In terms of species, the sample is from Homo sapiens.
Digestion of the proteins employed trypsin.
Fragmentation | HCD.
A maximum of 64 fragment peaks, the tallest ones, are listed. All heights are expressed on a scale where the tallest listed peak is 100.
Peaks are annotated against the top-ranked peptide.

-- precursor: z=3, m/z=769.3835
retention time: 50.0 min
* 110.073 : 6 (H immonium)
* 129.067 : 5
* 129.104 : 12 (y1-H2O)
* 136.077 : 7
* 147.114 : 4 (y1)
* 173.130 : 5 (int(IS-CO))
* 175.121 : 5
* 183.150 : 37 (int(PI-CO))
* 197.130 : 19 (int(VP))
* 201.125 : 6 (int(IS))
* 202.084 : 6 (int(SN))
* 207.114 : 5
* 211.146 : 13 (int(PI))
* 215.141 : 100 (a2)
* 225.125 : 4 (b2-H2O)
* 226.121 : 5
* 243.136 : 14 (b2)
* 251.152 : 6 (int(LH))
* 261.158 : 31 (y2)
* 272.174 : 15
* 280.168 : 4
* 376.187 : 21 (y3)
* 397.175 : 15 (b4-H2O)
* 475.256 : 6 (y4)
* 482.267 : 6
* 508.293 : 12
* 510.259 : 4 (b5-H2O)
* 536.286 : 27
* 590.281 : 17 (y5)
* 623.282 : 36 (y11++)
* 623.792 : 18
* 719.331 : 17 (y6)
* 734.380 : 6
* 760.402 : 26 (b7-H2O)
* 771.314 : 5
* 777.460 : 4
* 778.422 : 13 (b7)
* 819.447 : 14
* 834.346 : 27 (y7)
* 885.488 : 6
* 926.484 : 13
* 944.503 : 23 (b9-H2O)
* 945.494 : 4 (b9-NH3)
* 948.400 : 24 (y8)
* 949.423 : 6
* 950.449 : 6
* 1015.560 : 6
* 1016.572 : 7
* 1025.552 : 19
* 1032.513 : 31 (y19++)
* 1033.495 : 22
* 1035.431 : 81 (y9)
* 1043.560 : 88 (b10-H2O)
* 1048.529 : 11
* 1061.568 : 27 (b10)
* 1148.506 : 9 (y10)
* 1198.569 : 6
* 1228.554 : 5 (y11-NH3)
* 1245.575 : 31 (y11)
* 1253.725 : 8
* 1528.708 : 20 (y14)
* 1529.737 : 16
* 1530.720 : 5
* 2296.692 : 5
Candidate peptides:
1) EIGN[+0.9840]LLHPSVPISNDEDVDNK, probability 99%
Monoisotopic mass: 2305.1074 Da | Explained intensity: 74% | Cleavages seen: 13 of 20 | Source protein: Serine--tRNA ligase, cytoplasmic (SARS1, P49591) | Species: Homo sapiens | Observed mass: 2305.129 Da